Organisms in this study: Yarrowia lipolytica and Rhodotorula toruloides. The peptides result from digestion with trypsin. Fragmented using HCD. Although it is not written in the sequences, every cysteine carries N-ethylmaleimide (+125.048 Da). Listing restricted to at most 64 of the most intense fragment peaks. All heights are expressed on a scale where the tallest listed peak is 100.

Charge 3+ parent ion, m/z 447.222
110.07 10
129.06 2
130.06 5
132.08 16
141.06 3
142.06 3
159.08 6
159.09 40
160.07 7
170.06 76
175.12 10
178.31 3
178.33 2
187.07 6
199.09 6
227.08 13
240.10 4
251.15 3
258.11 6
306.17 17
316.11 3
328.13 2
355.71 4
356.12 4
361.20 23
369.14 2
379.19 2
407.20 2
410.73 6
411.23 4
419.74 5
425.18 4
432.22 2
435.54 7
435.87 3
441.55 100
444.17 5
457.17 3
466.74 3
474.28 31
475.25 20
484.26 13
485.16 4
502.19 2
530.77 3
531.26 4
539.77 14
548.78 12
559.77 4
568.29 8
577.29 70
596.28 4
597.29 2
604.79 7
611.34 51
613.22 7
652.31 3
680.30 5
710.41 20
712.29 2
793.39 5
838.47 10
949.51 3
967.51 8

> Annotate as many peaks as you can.
441.55 is p-NH3³⁺, 577.29 is y9²⁺, 611.34 is y4, 159.09 is imm. W, 474.28 is y3, 361.20 is y2, 710.41 is y5, 475.25 is y7-H2O²⁺, 306.17 is y4²⁺, 539.77 is y8-H2O²⁺, 484.26 is y7²⁺, 548.78 is y8²⁺, 110.07 is imm. H, 838.47 is y6, 175.12 is y1, 568.29 is y9-H2O²⁺, 967.51 is y7, 613.22 is b5-NH3, 187.07 is internal GE, 159.08 is internal GE-CO, 258.11 is internal EQ, 419.74 is y6²⁺, 444.17 is internal GEEQ, 411.23 is y6-NH3²⁺, 425.18 is b7-NH3²⁺, 240.10 is internal EQ-H2O, 355.71 is y5²⁺, 316.11 is internal GEE, 949.51 is y7-H2O, 251.15 is internal HI, 502.19 is b4, 712.29 is b6-NH3

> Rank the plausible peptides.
{"WGEEQVHIWR": 0.99}

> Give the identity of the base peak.
Peak m/z 441.55 -> p-NH3³⁺: the whole peptide after loss of ammonia.

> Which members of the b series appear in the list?
b4.

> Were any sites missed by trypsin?
No site was missed.

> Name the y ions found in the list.
y1, y2, y3, y4, y5, y6, y7, y8 and y9.